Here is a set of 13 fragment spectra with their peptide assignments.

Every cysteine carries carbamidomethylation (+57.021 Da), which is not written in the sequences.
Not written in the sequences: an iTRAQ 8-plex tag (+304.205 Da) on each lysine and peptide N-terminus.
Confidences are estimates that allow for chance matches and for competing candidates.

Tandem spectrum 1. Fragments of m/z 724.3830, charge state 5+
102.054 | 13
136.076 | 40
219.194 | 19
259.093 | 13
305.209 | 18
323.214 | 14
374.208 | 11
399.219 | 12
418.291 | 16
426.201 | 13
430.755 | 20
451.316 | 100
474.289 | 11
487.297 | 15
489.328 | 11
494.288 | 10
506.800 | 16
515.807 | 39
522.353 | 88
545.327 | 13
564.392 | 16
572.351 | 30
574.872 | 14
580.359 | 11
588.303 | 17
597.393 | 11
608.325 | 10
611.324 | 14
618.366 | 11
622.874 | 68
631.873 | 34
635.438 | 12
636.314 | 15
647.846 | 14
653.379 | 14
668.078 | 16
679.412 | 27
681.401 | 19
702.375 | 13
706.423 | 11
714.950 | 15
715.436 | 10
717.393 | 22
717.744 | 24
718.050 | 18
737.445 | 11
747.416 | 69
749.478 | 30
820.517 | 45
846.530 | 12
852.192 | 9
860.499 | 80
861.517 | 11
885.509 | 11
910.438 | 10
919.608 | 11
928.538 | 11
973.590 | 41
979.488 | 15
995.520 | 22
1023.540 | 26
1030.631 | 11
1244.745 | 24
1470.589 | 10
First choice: LAEEIIYGEDM(ox)VTTGASNDIQQVANIAK
Conf.: 90%
Peak identities:
imm. E 102.054
imm. Y 136.076
EE internal 259.093
cleaved tag 305.209
b1 418.291
y1 451.316
b2 489.328
y7-NH3²⁺ 515.807
y2 522.353
b3 618.366
y3 635.438
b4 747.416
y4 749.478
y5 820.517
b5 860.499
b6 973.590

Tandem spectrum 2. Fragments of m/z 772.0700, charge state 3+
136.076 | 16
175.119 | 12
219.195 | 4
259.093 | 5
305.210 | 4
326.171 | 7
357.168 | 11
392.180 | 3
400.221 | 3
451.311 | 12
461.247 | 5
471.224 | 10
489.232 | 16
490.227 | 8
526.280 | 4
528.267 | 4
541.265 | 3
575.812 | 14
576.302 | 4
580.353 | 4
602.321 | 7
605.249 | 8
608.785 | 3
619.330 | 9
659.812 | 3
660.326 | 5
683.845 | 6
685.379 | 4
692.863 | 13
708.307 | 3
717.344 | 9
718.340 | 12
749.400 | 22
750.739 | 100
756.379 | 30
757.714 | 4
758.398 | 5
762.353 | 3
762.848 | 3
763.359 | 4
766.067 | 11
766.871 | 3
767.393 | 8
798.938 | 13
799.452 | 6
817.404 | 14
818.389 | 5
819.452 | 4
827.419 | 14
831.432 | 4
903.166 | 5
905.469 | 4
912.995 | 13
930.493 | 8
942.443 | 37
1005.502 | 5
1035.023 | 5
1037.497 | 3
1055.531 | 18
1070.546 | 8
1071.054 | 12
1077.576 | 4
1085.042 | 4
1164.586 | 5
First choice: GRLGM(ox)ESVSFLVLDEADR
Conf.: 99%
Peak identities:
y1 175.119
cleaved tag 305.210
y4 490.227
b7²⁺ 526.280
b8²⁺ 575.812
y5 605.249
b9²⁺ 619.330
b10²⁺ 692.863
y6 718.340
b11²⁺ 749.400
precursor-CH4SO³⁺ 750.739
precursor-H2O³⁺ 766.067
b12²⁺ 798.938
y7 817.404
b14²⁺ 912.995
y8 930.493
b17²⁺ 1070.546
b17²⁺ isotope 1071.054
y10 1164.586

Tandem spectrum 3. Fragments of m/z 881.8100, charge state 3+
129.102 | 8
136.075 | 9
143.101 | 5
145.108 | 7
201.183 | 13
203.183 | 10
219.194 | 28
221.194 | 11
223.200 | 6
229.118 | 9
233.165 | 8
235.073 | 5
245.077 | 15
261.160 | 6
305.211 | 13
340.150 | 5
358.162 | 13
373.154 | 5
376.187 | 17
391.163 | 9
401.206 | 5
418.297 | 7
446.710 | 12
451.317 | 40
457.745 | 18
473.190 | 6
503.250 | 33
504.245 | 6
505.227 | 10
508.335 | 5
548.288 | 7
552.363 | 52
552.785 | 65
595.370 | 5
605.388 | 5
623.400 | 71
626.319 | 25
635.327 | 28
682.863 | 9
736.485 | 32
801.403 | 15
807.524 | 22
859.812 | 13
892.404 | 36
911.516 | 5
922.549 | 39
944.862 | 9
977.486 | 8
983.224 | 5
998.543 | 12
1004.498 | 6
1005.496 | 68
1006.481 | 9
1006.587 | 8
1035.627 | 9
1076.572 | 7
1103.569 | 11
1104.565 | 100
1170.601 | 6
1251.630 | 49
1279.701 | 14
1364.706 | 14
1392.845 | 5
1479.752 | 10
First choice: ENSPCIVFIDEIDAIATK
Conf.: 99%
Peak identities:
ID internal 229.118
FI-CO internal 233.165
DE internal 245.077
FI internal 261.160
cleaved tag 305.211
IDE-H2O internal 340.150
IDE internal 358.162
FID internal 376.187
y1 451.317
DEID internal 473.190
FIDE internal 505.227
y2 552.363
y3-H2O 605.388
y3 623.400
b3 635.327
y4 736.485
y5 807.524
b5 892.404
y6 922.549
b6 1005.496
y7 1035.627
a7 1076.572
b7 1104.565
b8 1251.630
y9 1279.701
b9 1364.706
b10 1479.752

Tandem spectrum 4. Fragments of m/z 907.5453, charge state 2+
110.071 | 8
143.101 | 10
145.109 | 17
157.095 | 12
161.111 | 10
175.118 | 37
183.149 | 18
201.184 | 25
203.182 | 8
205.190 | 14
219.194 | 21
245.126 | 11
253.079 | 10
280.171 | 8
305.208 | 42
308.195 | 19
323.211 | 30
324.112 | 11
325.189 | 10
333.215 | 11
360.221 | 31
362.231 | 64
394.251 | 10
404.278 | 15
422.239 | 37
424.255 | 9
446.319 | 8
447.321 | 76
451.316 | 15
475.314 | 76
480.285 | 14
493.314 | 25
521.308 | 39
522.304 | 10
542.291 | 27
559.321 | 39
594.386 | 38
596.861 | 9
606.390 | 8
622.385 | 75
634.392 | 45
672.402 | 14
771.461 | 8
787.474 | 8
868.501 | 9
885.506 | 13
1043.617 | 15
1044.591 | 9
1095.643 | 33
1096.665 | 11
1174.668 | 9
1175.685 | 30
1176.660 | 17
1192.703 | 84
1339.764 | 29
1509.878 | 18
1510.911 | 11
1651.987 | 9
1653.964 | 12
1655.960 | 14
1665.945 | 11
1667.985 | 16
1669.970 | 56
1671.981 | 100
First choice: GIFPPINVLPSLSR
Conf.: 99%
Peak identities:
y1 175.118
y2-NH3 245.126
PPI internal 308.195
b1 362.231
PPIN internal 422.239
PINV internal 424.255
a2 447.321
b2 475.314
PPINV internal 521.308
y5-NH3 542.291
y5 559.321
a3 594.386
y11²⁺ 596.861
b3 622.385
PPINVL internal 634.392
y6 672.402
y7 771.461
y8-NH3 868.501
y8 885.506
b7 1043.617
y10 1095.643
y11-H2O 1174.668
y11-NH3 1175.685
y11 1192.703
y12 1339.764

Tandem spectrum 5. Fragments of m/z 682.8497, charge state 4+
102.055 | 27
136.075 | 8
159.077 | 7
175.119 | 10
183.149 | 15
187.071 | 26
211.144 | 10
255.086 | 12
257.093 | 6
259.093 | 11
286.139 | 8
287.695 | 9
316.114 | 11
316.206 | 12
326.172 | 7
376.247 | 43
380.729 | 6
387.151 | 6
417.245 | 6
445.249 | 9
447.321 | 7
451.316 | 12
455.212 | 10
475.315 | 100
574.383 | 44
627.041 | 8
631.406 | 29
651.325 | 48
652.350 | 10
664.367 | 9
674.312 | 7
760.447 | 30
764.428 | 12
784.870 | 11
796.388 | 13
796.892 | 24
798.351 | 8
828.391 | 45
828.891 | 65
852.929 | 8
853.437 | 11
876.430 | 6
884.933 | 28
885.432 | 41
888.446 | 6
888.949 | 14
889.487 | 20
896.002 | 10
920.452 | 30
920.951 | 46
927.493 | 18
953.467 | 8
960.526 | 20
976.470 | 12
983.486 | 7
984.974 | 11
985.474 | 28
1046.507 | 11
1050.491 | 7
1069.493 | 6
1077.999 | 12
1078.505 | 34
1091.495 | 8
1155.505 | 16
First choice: AVVGEEALSM(ox)EDHLYLSFLER
Conf.: 99%
Peak identities:
imm. E 102.055
imm. Y 136.075
GE-CO internal 159.077
y1 175.119
GE internal 187.071
EE internal 259.093
VGE internal 286.139
GEE internal 316.114
y5²⁺ 326.172
b1 376.247
GEEA internal 387.151
y3 417.245
a2 447.321
b2 475.315
b3 574.383
b4 631.406
b5 760.447
y6 764.428
y12²⁺ 784.870
y13-CH4SO²⁺ 796.388
y13-CH4SO²⁺ isotope 796.892
y13²⁺ 828.391
y13²⁺ isotope 828.891
y14-CH4SO²⁺ 852.929
y14-CH4SO²⁺ isotope 853.437
y14-NH3²⁺ 876.430
y14²⁺ 884.933
y14²⁺ isotope 885.432
y15-CH4SO²⁺ 888.446
b6 889.487
y15²⁺ 920.452
y15²⁺ isotope 920.951
y7 927.493
b7 960.526
y16-NH3²⁺ 976.470
y16²⁺ 984.974
y18-NH3²⁺ 1069.493
y18²⁺ 1077.999

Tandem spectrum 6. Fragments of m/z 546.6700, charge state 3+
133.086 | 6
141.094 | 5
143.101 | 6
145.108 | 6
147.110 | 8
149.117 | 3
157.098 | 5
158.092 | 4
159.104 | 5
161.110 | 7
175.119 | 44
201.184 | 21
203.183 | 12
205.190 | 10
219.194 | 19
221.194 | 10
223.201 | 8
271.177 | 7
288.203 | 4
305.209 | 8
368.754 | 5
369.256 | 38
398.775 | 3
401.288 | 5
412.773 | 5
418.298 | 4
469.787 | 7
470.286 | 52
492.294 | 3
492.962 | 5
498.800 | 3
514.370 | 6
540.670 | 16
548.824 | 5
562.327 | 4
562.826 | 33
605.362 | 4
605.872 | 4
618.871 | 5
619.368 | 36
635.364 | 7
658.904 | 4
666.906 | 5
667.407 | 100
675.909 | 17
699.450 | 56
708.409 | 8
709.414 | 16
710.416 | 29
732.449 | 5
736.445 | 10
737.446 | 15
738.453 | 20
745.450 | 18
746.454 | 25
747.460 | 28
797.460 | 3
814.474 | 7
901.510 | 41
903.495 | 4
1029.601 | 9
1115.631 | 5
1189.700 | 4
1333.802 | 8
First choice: KSDGQLILR
Conf.: 90%
Peak identities:
y1-NH3 158.092
y1 175.119
y2-NH3 271.177
y2 288.203
cleaved tag 305.209
b1²⁺ 369.256
y3 401.288
b2²⁺ 412.773
b3²⁺ 470.286
b4²⁺ 498.800
y4 514.370
precursor-H2O³⁺ 540.670
b5²⁺ 562.826
b6²⁺ 619.368
b7-H2O²⁺ 666.906
b7-NH3²⁺ 667.407
b7²⁺ 675.909
y6 699.450
b8²⁺ 732.449
y7-NH3 797.460
y7 814.474
y8 901.510
b7-NH3 1333.802

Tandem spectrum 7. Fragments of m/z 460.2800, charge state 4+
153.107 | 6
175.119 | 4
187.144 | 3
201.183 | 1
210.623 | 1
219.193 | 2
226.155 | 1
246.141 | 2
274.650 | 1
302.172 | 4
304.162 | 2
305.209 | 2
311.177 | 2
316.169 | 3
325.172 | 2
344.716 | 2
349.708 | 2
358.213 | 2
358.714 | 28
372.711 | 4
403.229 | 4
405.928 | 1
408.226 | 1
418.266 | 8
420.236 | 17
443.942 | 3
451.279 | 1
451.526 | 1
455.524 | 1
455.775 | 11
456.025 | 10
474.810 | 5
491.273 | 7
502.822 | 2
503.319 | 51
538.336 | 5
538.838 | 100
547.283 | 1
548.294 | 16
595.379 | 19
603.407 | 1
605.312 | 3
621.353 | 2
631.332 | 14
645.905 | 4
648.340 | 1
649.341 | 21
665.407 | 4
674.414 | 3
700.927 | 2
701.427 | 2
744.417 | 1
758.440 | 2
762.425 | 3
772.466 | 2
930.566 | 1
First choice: DAGTIAGLKVER
Conf.: 99%
Peak identities:
y1 175.119
y2 304.162
cleaved tag 305.209
y3 403.229
y4²⁺ 418.266
b1 420.236
precursor-H2O⁴⁺ 455.775
precursor-NH3⁴⁺ 456.025
y5²⁺ 474.810
b2 491.273
y6²⁺ 503.319
y7²⁺ 538.838
b3 548.294
y8²⁺ 595.379
GLK internal 603.407
b4-H2O 631.332
y9²⁺ 645.905
b4 649.341
y10-H2O²⁺ 665.407
y10²⁺ 674.414
y11-H2O²⁺ 700.927
y11-NH3²⁺ 701.427
b5-H2O 744.417
b5 762.425

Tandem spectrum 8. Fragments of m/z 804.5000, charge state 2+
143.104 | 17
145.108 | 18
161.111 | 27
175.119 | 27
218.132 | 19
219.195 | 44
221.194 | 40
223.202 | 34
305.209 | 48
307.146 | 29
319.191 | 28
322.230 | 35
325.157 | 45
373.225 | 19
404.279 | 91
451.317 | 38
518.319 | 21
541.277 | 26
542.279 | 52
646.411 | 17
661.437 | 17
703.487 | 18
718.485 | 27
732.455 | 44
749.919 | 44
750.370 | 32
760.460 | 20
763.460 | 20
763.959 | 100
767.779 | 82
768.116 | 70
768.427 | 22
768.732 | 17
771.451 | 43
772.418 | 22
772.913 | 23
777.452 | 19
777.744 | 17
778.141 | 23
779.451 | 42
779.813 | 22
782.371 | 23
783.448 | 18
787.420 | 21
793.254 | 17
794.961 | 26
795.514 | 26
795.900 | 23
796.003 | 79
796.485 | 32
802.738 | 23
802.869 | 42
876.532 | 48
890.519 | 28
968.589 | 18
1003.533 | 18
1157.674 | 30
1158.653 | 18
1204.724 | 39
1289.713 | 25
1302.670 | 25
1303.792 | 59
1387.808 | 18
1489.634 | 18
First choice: VNTISAGPLK
Conf.: 95%
Peak identities:
cleaved tag 305.209
b1 404.279
y1 451.317
b2 518.319
y4 718.485
b4 732.455
precursor-NH3²⁺ 796.003
y6 876.532
b6 890.519
b9 1157.674
y9 1204.724

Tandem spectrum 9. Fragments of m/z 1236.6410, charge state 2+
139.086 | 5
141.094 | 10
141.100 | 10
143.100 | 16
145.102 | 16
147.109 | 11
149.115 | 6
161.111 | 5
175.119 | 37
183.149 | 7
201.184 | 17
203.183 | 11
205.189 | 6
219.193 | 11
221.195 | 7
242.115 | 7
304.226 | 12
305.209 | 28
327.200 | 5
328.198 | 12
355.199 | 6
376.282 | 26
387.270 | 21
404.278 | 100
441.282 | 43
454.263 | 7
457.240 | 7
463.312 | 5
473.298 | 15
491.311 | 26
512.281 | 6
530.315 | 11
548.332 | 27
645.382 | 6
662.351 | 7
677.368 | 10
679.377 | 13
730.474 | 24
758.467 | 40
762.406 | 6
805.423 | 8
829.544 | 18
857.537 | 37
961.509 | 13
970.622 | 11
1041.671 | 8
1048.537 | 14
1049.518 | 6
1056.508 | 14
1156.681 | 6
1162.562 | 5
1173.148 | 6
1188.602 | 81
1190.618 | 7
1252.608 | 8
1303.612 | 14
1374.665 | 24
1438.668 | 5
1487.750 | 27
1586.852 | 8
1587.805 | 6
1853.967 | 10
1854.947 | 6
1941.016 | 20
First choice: VSGPLVIADGM(ox)SGAAM(ox)YELVR
Conf.: 99%
Peak identities:
y1 175.119
SGP internal 242.115
cleaved tag 305.209
SGPL internal 355.199
a1 376.282
y3 387.270
b1 404.278
a2 463.312
b2-H2O 473.298
b2 491.311
b3-H2O 530.315
b3 548.332
b4 645.382
y5-NH3 662.351
y5 679.377
a5 730.474
b5 758.467
y6-CH4SO 762.406
a6 829.544
b6 857.537
y9-CH4SO 961.509
b7 970.622
y10-CH4SO 1048.537
b9 1156.681

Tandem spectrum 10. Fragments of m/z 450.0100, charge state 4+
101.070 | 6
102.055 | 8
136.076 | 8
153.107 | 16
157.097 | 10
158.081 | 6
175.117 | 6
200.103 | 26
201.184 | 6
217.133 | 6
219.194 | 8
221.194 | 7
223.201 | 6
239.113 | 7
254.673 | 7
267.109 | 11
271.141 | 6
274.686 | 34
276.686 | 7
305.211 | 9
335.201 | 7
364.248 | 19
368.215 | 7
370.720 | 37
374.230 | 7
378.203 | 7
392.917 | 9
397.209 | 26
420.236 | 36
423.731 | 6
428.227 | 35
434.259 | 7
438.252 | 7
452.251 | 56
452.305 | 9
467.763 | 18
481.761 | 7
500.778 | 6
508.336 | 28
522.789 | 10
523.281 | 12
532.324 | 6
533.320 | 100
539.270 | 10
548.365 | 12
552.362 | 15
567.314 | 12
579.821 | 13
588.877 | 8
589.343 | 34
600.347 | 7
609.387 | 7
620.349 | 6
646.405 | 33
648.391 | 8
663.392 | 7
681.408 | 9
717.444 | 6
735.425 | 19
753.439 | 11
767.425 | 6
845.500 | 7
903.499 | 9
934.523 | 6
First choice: DLIAQAQSGTGK
Conf.: 99%
Peak identities:
imm. Q 101.070
y2²⁺ 254.673
AQA internal 271.141
cleaved tag 305.211
y5-H2O²⁺ 368.215
b1 420.236
y7-H2O²⁺ 467.763
y2 508.336
b2 533.320
y9-H2O²⁺ 567.314
y3 609.387
b3 646.405
y4-H2O 648.391
b4 717.444
y5-H2O 735.425
y5 753.439
b5 845.500
y7-H2O 934.523

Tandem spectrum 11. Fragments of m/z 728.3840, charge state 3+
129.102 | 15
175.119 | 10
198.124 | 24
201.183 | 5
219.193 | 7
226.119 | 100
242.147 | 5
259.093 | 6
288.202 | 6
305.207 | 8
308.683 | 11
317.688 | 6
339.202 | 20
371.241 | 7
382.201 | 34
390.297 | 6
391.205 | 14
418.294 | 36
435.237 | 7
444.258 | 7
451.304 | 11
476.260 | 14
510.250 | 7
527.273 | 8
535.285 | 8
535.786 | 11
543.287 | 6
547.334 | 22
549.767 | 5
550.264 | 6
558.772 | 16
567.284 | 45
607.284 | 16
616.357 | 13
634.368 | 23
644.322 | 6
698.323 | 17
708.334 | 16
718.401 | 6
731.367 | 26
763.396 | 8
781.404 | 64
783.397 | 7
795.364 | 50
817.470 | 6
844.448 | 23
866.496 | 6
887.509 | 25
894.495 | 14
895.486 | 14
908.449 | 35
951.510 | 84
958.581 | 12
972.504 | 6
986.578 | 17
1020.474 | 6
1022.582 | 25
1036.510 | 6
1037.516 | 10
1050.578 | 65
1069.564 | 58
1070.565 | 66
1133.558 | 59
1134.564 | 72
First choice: IESM(ox)LGVPQLSTGDM(ox)LR
Conf.: 99%
Peak identities:
y1 175.119
PQ-CO internal 198.124
PQ internal 226.119
QL internal 242.147
y2 288.202
PQL internal 339.202
y3-CH4SO 371.241
a1 390.297
b1 418.294
y3 435.237
y10-CH4SO²⁺ 535.285
y5-CH4SO 543.287
b2 547.334
y4 550.264
y10-NH3²⁺ 558.772
y10²⁺ 567.284
y5 607.284
b3-H2O 616.357
b3 634.368
y6 708.334
y7-CH4SO 731.367
b4-H2O 763.396
b4 781.404
y7 795.364
y8-CH4SO 844.448
a5 866.496
b6-CH4SO 887.509
b5 894.495
y8 908.449
b6 951.510
y9-CH4SO 972.504
b7-CH4SO 986.578
a7 1022.582
y9 1036.510
b7 1050.578
y10-CH4SO 1069.564
y10-CH4SO isotope 1070.565
y10 1133.558
y10 isotope 1134.564

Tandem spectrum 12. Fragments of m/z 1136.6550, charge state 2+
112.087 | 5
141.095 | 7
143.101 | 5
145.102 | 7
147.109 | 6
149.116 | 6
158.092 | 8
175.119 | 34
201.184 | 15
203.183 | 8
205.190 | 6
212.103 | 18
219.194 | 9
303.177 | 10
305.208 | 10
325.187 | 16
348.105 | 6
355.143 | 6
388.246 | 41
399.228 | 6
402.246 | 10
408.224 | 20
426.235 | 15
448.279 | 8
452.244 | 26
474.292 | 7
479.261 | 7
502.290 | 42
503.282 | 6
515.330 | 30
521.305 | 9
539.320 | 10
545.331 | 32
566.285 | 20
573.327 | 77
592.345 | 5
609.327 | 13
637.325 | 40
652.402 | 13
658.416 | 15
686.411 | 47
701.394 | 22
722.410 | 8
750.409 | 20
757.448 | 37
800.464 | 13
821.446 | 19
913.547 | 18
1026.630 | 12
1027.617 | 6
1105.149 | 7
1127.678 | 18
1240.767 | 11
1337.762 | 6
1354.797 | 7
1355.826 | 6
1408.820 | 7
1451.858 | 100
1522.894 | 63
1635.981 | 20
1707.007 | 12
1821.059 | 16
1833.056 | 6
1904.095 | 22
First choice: M(ox)NAIAPNLTILVGELVGAR
Conf.: 99%
Peak identities:
imm. R-NH3 112.087
y1-NH3 158.092
y1 175.119
PN internal 212.103
y3 303.177
PNL internal 325.187
y4 402.246
PNLT internal 426.235
b1 452.244
b2-CH4SO 502.290
y5 515.330
PNLTI internal 539.320
b2 566.285
b3-CH4SO 573.327
a3 609.327
b3 637.325
PNLTIL internal 652.402
b4-CH4SO 686.411
y7 701.394
b4 750.409
b5-CH4SO 757.448
y8 800.464
b5 821.446
y9 913.547
y10 1026.630
y11 1127.678
y12 1240.767
y13 1354.797
y14 1451.858
y15 1522.894
y16 1635.981
y17 1707.007
y18 1821.059

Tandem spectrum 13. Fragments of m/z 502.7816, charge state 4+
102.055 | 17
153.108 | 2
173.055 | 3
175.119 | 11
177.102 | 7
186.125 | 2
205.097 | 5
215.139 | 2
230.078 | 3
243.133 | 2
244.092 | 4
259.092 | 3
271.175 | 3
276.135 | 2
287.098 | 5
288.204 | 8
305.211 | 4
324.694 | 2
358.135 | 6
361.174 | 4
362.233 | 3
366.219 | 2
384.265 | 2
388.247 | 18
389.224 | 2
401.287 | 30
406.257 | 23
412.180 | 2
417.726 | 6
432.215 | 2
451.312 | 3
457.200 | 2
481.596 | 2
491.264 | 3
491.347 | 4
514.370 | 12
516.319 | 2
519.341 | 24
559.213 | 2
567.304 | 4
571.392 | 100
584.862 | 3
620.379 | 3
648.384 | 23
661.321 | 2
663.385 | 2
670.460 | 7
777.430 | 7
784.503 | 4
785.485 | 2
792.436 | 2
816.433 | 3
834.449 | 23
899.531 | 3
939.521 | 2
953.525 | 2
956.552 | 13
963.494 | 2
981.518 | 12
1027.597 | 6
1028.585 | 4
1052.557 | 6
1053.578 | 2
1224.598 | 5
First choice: TLEEGFAGDNVGILLR
Conf.: 99%
Peak identities:
imm. E 102.055
GD internal 173.055
y1 175.119
GF-CO internal 177.102
GF internal 205.097
LE-CO internal 215.139
DN internal 230.078
LE internal 243.133
AGD internal 244.092
EE internal 259.092
y2-NH3 271.175
GFA internal 276.135
GDN internal 287.098
y2 288.204
cleaved tag 305.211
AGDN internal 358.135
y3 401.287
b1 406.257
a2 491.347
y4 514.370
b2 519.341
y5 571.392
b3 648.384
y6 670.460
b4 777.430
y7 784.503
b5-H2O 816.433
b5 834.449
y8 899.531
y9-NH3 939.521
a6 953.525
y9 956.552
b6 981.518
y10 1027.597
b7 1052.557
b9 1224.598

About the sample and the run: The sample was obtained from Phaeodactylum tricornutum. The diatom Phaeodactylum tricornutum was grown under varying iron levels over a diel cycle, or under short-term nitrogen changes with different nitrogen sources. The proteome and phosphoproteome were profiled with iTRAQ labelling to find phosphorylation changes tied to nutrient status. Cleaved with trypsin. The instrument in this experiment was LTQ Orbitrap Velos.